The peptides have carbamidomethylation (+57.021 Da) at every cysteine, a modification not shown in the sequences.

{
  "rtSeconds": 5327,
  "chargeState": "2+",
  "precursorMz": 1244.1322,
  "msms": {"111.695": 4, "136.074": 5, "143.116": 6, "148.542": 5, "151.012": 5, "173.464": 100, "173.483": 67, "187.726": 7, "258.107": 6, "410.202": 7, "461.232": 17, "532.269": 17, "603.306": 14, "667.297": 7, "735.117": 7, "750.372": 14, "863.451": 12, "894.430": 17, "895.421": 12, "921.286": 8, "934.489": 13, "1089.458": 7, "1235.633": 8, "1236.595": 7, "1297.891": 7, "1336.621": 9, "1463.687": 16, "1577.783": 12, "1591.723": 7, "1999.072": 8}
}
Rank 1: QQGIQENLIQSDAQALFAAGEQK (high)
Monoisotopic mass: 2486.2401 Da | Precursor error: +3.9 ppm | Cleavages seen: 7 of 22 | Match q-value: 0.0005
Fragment annotation: internal-AGE at 258.107, b4-NH3 at 410.202, y4 at 461.232, y5 at 532.269, y6 at 603.306, b6-NH3 at 667.297, y7 at 750.372, y8 at 863.451, b8-NH3 at 894.430, y9 at 934.489, b12-H2O at 1336.621, y14 at 1463.687

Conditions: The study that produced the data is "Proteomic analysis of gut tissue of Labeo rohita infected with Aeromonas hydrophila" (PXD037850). Taxonomy: Labeo rohita. The sample: material: intestine tissue; treatment: vehicle (PBS injection); time: 48 hours post infection. The enzyme used for digestion was trypsin. Fragmentation: HCD; instrument: Orbitrap Fusion.